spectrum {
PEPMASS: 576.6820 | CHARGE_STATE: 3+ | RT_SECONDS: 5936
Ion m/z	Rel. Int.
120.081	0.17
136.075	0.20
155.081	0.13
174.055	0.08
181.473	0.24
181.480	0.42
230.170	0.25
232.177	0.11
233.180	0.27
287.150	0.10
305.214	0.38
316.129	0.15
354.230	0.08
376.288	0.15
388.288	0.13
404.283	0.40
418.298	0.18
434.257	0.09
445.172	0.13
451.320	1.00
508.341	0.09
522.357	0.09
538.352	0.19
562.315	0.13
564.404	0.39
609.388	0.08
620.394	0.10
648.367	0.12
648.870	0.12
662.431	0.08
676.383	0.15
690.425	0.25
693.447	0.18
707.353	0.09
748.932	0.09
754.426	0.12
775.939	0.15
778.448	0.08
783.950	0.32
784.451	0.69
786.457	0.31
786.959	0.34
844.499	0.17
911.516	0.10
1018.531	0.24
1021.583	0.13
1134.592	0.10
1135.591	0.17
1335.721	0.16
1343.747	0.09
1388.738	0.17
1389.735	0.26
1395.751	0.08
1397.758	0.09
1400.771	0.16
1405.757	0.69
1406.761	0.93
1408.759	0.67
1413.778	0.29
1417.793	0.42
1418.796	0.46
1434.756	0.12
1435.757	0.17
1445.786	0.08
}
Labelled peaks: {"451.320": "y1+", "538.352": "y2+", "754.426": "y4+", "434.257": "y5++", "1021.583": "y7+", "404.283": "b1+", "354.230": "b3++", "690.425": "b3-NH3+", "844.499": "b5-NH3+", "376.288": "a1+", "120.081": "imm. F", "305.214": "cleaved tag"}
Match: (+304.21)-VFRPGLSESK(+304.21)
Conf.: very strong
PTMs: a TMTpro tag on the N-terminus and a TMTpro tag on K10; Mass error: +0.9 ppm; Intensity explained: 21%; Taxon: Mus musculus

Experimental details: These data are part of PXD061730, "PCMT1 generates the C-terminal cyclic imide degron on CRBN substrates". Species listed for the study: Homo sapiens and Mus musculus. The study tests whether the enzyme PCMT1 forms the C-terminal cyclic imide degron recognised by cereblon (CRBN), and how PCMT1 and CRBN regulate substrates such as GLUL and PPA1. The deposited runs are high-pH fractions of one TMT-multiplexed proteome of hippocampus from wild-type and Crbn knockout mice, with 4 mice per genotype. Sample conditions: run type: fraction series; material: hippocampus; tmt channels: wild type and Crbn knockout mice (4 each); fraction: 4. Enzyme used for proteolysis: trypsin. Acquisition details: instrument Orbitrap Eclipse, fragmentation HCD.